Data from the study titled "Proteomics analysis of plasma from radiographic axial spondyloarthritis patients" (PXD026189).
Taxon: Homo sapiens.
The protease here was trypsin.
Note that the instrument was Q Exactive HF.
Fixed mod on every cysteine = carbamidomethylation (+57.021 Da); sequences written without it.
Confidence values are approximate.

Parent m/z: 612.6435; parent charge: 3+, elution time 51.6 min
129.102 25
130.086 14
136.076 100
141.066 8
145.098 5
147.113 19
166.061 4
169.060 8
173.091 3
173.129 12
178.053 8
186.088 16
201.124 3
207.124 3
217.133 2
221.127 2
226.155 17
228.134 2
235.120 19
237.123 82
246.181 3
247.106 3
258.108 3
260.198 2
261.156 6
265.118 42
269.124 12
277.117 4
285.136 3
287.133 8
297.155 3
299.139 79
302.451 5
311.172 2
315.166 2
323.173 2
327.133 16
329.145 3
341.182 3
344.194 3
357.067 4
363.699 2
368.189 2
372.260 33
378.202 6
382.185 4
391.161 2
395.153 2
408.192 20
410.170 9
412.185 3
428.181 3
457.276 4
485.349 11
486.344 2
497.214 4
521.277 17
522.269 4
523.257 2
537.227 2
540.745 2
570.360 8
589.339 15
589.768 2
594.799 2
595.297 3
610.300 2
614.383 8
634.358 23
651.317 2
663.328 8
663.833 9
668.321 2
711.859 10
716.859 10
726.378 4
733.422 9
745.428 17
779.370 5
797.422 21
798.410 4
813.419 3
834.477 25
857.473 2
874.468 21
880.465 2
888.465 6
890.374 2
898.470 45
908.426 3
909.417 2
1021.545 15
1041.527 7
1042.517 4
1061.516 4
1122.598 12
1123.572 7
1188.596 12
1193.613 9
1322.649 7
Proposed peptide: ANTVQEATFQ[+0.9840]MELPKK [0.99]
Monoisotopic mass: 1834.9135 Da | Explained intensity: 24% | Bonds covered: 12 of 15 | Stretches of unproven order: A1-N2, V4-Q5, P14-K15
Identified fragments:
| m/z | ion |
|---|---|
| 147.11 | y1 |
| 372.26 | y3 |
| 485.35 | y4 |
| 614.38 | y5 |
| 745.43 | y6 |
| 874.47 | y7 |
| 1021.55 | y8 |
| 1122.60 | y9 |
| 1193.61 | y10 |
| 1322.65 | y11 |
| 186.09 | b2 |
| 287.13 | b3 |
| 129.10 | y1-H2O |
| 130.09 | y1-NH3 |
| 716.86 | y12-H2O++ |
| 169.06 | b2-NH3 |
| 269.12 | b3-H2O |
| 368.19 | b4-H2O |
| 297.16 | NTV-H2O internal |
| 315.17 | NTV internal |
| 329.15 | QEA internal |